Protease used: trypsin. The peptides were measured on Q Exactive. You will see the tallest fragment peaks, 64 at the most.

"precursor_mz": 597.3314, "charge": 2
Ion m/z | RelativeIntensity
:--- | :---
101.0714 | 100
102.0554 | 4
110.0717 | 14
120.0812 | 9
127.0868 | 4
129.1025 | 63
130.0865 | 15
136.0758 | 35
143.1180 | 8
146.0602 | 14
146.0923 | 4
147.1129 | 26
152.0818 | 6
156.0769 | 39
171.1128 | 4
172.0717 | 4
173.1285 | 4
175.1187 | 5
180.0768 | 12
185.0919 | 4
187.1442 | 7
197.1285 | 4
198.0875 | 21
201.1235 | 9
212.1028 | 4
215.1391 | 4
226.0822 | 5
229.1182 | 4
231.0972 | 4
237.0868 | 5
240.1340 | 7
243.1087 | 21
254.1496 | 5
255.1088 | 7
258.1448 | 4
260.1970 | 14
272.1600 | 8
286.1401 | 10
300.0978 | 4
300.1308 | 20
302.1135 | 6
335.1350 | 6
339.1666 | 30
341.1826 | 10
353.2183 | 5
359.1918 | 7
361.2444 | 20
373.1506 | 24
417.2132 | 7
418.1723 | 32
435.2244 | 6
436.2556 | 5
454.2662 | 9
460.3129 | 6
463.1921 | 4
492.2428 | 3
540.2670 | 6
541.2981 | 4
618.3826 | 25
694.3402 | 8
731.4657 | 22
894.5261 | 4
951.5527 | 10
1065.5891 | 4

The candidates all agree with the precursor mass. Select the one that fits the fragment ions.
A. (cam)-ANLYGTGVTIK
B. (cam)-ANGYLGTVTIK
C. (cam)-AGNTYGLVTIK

B, namely (cam)-ANGYLGTVTIK.

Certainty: 0.85
Peak annotations: 147.1129 (y_1) | 260.1970 (y_2) | 361.2444 (y_3) | 460.3129 (y_4) | 618.3826 (y_6) | 731.4657 (y_7) | 894.5261 (y_8) | 951.5527 (y_9) | 1065.5891 (y_10) | 243.1087 (b_2) | 300.1308 (b_3) | 463.1921 (b_4) | 129.1025 (y_1-H2O) | 130.0865 (y_1-NH3) | 226.0822 (b_2-NH3) | 101.0714 (a_1) | 143.1180 (internal LG-CO) | 171.1128 (internal LG) | 172.0717 (internal NG) | 173.1285 (internal TV-CO) | 187.1442 (internal TI-CO) | 197.1285 (internal TI-H2O) | 201.1235 (internal TV) | 215.1391 (internal TI) | 240.1340 (internal GTV-H2O) | 254.1496 (internal LGT-H2O) | 258.1448 (internal GTV) | 272.1600 (internal LGT) | 335.1350 (internal NGY) | 359.1918 (internal GTVT) | 435.2244 (internal YLGT) | 136.0758 (imm Y)